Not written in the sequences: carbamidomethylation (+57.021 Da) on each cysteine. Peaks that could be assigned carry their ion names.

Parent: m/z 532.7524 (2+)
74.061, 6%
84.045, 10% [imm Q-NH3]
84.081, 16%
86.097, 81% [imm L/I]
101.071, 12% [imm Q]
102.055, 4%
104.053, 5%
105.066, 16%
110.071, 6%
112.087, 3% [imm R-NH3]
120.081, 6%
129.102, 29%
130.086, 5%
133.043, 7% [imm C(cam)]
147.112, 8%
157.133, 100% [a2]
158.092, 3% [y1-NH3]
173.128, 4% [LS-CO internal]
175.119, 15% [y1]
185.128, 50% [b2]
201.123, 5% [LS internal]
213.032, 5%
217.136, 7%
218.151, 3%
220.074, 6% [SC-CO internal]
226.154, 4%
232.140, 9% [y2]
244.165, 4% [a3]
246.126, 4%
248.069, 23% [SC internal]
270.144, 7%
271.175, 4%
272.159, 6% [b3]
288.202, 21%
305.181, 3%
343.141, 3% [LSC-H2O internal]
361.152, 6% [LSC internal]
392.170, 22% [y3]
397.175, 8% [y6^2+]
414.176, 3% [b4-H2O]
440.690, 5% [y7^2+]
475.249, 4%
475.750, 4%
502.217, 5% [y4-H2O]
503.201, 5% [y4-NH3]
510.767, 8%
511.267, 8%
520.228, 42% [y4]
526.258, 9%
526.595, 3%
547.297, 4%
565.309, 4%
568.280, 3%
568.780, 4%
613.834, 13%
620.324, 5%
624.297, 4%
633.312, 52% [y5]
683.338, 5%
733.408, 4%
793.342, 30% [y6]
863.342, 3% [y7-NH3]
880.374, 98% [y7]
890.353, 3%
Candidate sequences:
1) ALSCLQCGR (very high)
Modified residues: only the fixed ones
Monoisotopic mass: 1063.4903 Da
Precursor error: -0.0 ppm
Backbone bonds with an ion: 7 of 8
From protein: Zinc finger protein 296 (Znf296, E9Q6W4)
Species: Mus musculus
Neutral mass: 1063.490 Da
Order taken from the database: A1-L2

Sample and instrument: Sample origin: Mus musculus. Experimental condition: strain: E14TG2a embryonic stem cells; material: nuclear extract; genotype: 3xHA-E2F6 expressing; treatment: anti-HA immunoprecipitation. Acquisition was done on Q Exactive Plus.